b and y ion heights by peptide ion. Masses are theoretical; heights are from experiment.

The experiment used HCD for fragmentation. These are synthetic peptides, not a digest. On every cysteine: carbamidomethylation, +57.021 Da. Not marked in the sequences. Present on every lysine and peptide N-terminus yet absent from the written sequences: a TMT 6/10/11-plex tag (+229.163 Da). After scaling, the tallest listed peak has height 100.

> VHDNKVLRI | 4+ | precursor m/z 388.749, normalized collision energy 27
m/z=543.845; intensity=100.00; id=y7++,
m/z=486.332; intensity=62.99; id=y6++,
m/z=233.652; intensity=58.01; id=b2++,
m/z=351.547; intensity=45.00; id=b5+++,
m/z=329.239; intensity=43.99; id=b1,
m/z=291.166; intensity=39.99; id=b3++,
m/z=429.310; intensity=30.00; id=y5++,
m/z=348.187; intensity=29.00; id=b4++,
m/z=500.355; intensity=25.00; id=y4,
m/z=401.287; intensity=22.00; id=y3,
m/z=466.298; intensity=20.00; id=b2,
m/z=384.569; intensity=14.00; id=b6+++,
m/z=408.586; intensity=9.00; id=y8+++,
m/z=288.203; intensity=6.00; id=y2,
m/z=526.816; intensity=6.00; id=b5++,
m/z=581.324; intensity=4.00; id=b3,
m/z=612.375; intensity=3.00; id=y8++,
m/z=422.264; intensity=2.00; id=b7+++,
m/z=576.351; intensity=1.00; id=b6++

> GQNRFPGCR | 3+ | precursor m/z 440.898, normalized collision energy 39
m/z=489.224; intensity=100.00; id=y4,
m/z=175.119; intensity=51.71; id=y1,
m/z=343.201; intensity=41.38; id=b4++,
m/z=493.772; intensity=29.88; id=b7++,
m/z=636.292; intensity=27.59; id=y5,
m/z=415.250; intensity=24.13; id=b2,
m/z=287.192; intensity=21.84; id=b1,
m/z=245.116; intensity=17.24; id=y4++,
m/z=392.171; intensity=16.09; id=y3,
m/z=529.293; intensity=16.09; id=b3,
m/z=416.735; intensity=14.94; id=b5++,
m/z=335.150; intensity=3.45; id=y2,
m/z=465.261; intensity=3.45; id=b6++,
m/z=396.700; intensity=2.30; id=y6++,
m/z=517.751; intensity=2.30; id=y8++

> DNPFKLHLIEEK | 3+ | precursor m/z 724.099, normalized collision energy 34
m/z=747.445; intensity=100.00; id=y4,
m/z=345.197; intensity=95.02; id=b1,
m/z=530.813; intensity=95.02; id=b5++,
m/z=655.885; intensity=93.99; id=b7++,
m/z=634.361; intensity=81.98; id=y3,
m/z=376.276; intensity=75.00; id=y1,
m/z=459.240; intensity=74.02; id=b2,
m/z=587.355; intensity=72.02; id=b6++,
m/z=860.529; intensity=72.02; id=y5,
m/z=505.318; intensity=58.01; id=y2,
m/z=997.588; intensity=49.00; id=y6,
m/z=712.427; intensity=33.01; id=b8++,
m/z=703.361; intensity=26.00; id=b4,
m/z=1110.672; intensity=23.00; id=y7,
m/z=856.529; intensity=20.00; id=y10++,
m/z=1060.619; intensity=18.01; id=b5,
m/z=556.293; intensity=17.00; id=b3,
m/z=913.551; intensity=13.00; id=y11++,
m/z=1173.703; intensity=12.00; id=b6,
m/z=833.490; intensity=11.00; id=b10++,
m/z=734.469; intensity=10.00; id=y8++,
m/z=768.969; intensity=9.00; id=b9++,
m/z=898.011; intensity=7.00; id=b11++,
m/z=1310.762; intensity=6.00; id=b7,
m/z=499.298; intensity=4.00; id=y6++

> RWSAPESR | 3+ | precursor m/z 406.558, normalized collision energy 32
m/z=262.151; intensity=100.00; id=y2,
m/z=488.246; intensity=96.00; id=y4,
m/z=478.761; intensity=89.99; id=b6++,
m/z=244.627; intensity=45.00; id=y4++,
m/z=175.119; intensity=30.00; id=y1,
m/z=365.714; intensity=27.00; id=b4++,
m/z=522.277; intensity=21.00; id=b7++,
m/z=559.283; intensity=21.00; id=y5,
m/z=193.639; intensity=20.00; id=b1++,
m/z=391.194; intensity=18.01; id=y3,
m/z=414.240; intensity=17.00; id=b5++,
m/z=330.195; intensity=14.00; id=b3++,
m/z=646.315; intensity=14.00; id=y6,
m/z=832.395; intensity=12.00; id=y7,
m/z=386.271; intensity=7.00; id=b1,
m/z=730.420; intensity=7.00; id=b4,
m/z=286.679; intensity=6.00; id=b2++,
m/z=659.383; intensity=4.00; id=b3,
m/z=280.145; intensity=1.00; id=y5++,
m/z=956.515; intensity=1.00; id=b6

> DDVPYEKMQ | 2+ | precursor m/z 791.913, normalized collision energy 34
m/z=460.224; intensity=100.00; id=b2,
m/z=1024.533; intensity=37.01; id=y6,
m/z=559.292; intensity=36.01; id=b3,
m/z=345.197; intensity=35.01; id=b1,
m/z=653.358; intensity=17.00; id=b7++,
m/z=718.878; intensity=13.00; id=b8++,
m/z=635.375; intensity=12.00; id=y3,
m/z=1123.602; intensity=11.00; id=y7,
m/z=764.417; intensity=10.00; id=y4,
m/z=147.076; intensity=8.00; id=y1,
m/z=948.451; intensity=7.00; id=b6,
m/z=819.409; intensity=5.00; id=b5,
m/z=927.481; intensity=5.00; id=y5,
m/z=1238.629; intensity=5.00; id=y8,
m/z=656.345; intensity=3.00; id=b4,
m/z=278.117; intensity=2.00; id=y2

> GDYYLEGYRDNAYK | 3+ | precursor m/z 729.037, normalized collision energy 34
m/z=729.383; intensity=100.00; id=y10++,
m/z=608.320; intensity=6.00; id=y8++,
m/z=402.219; intensity=4.00; id=b2,
m/z=376.276; intensity=3.00; id=y1,
m/z=892.446; intensity=3.00; id=y12++,
m/z=539.339; intensity=2.00; id=y2,
m/z=565.282; intensity=2.00; id=b3,
m/z=724.419; intensity=2.00; id=y4,
m/z=731.346; intensity=2.00; id=b10++,
m/z=841.429; intensity=2.00; id=b5,
m/z=970.472; intensity=2.00; id=b6,
m/z=610.376; intensity=1.00; id=y3,
m/z=839.446; intensity=1.00; id=y5,
m/z=1027.493; intensity=1.00; id=b7

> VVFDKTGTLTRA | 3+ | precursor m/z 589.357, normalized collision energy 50
m/z=329.239; intensity=100.00; id=b1,
m/z=428.307; intensity=52.98; id=b2,
m/z=690.402; intensity=36.01; id=b4,
m/z=575.375; intensity=16.00; id=b3,
m/z=603.368; intensity=15.00; id=b7++,
m/z=524.334; intensity=14.00; id=b5++,
m/z=618.357; intensity=10.00; id=y6,
m/z=719.405; intensity=10.00; id=y7,
m/z=246.156; intensity=9.00; id=y2,
m/z=347.204; intensity=9.00; id=y3,
m/z=574.858; intensity=7.00; id=b6++,
m/z=460.288; intensity=6.00; id=y4,
m/z=538.835; intensity=6.00; id=y8++,
m/z=561.336; intensity=3.00; id=y5,
m/z=653.892; intensity=3.00; id=b8++,
m/z=1076.662; intensity=3.00; id=y8,
m/z=760.958; intensity=2.00; id=b10++